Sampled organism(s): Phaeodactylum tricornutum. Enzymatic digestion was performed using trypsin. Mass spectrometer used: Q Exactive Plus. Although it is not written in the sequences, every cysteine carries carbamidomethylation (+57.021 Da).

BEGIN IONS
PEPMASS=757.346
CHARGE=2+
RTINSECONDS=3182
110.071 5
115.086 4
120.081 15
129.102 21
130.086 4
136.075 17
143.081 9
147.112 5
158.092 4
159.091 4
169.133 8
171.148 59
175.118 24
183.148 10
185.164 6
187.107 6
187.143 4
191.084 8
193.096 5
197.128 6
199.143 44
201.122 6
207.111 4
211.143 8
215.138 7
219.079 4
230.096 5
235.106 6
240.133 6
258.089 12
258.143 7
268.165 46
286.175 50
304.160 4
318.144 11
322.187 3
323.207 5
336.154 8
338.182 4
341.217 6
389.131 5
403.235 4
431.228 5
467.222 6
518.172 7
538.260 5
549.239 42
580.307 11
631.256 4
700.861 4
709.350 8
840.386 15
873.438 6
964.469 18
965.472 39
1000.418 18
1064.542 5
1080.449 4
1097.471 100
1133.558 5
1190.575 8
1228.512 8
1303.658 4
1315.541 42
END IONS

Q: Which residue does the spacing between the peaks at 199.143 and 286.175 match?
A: The observed gap, 87.032, agrees with the residue mass of serine (S), 87.032.

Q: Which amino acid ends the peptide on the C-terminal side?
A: That is arginine (R).

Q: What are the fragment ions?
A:
  1097.47 y8
  171.15 a2
  286.18 b3
  268.17 b3-H2O
  199.14 b2
  549.24 y8²⁺
  1315.54 y10
  175.12 y1
  1000.42 y7
  136.08 immonium Y
  840.39 y6
  258.09 int(PC)
  580.31 y4
  1228.51 y9
  709.35 y5
  191.08 int(SM-CO)
  518.17 int(PCME)
  467.22 y3
  187.11 int(VS)
  230.10 int(PC-CO)
  389.13 int(MPC)
  219.08 int(SM)
  304.16 y2
  631.26 int(PCMEL)
  158.09 y1-NH3
  1080.45 y8-NH3

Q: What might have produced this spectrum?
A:
1. VVSMPCMELYER | confident

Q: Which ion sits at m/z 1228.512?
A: The annotation at m/z 1228.512 is y9, which stands for the last 9 residues (MPCMELYER), charge 1+.